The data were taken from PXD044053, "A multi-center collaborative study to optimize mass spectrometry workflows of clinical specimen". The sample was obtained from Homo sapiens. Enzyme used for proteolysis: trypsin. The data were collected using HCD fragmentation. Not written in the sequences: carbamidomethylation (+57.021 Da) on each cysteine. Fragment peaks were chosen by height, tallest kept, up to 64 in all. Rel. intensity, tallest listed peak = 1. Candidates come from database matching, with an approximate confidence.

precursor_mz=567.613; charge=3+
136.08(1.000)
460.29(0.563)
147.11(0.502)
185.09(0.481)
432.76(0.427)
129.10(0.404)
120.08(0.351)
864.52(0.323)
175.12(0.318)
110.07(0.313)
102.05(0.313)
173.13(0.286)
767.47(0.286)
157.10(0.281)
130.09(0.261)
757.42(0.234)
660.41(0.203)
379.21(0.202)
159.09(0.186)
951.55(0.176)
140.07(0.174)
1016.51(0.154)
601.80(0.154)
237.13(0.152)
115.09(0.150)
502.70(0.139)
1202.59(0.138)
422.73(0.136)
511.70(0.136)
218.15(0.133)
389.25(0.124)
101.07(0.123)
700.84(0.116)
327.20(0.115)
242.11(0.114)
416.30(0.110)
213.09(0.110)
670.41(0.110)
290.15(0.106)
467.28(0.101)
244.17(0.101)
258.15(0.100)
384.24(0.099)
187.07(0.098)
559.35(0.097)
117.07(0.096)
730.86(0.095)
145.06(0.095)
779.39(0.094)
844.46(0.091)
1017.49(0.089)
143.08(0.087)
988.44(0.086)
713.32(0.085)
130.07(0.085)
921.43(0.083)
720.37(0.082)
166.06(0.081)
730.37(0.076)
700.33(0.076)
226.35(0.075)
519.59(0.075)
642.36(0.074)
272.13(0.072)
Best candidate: GSPSGIWGDSPEDIRK (0.99)
Modified residues: none
Formula: C73H113N21O26
Theoretical neutral mass: 1699.8166 Da
Share of listed intensity explained: 30%
Protein: Dyslexia-associated protein KIAA0319 (KIAA0319, Q5VV43)
Species: Homo sapiens
Neutral mass: 1699.817 Da
Order not shown by the fragments: G1-S2, S4-I6, G8-D9, P11-D13, I14-R15
Peak identities: 102.05 = immonium E, 117.07 = a2, 129.10 = y1-H2O, 130.09 = y1-NH3, 145.06 = b2, 147.11 = y1, 159.09 = immonium W, 242.11 = b3, 258.15 = int SGI, 272.13 = int SPS, 379.21 = y6^2, 416.30 = y3, 422.73 = y7^2, 519.59 = y14^3, 601.80 = y10^2, 642.36 = y5-H2O, 730.37 = y13^2, 757.42 = y6, 844.46 = y7, 1016.51 = y9, 1202.59 = y10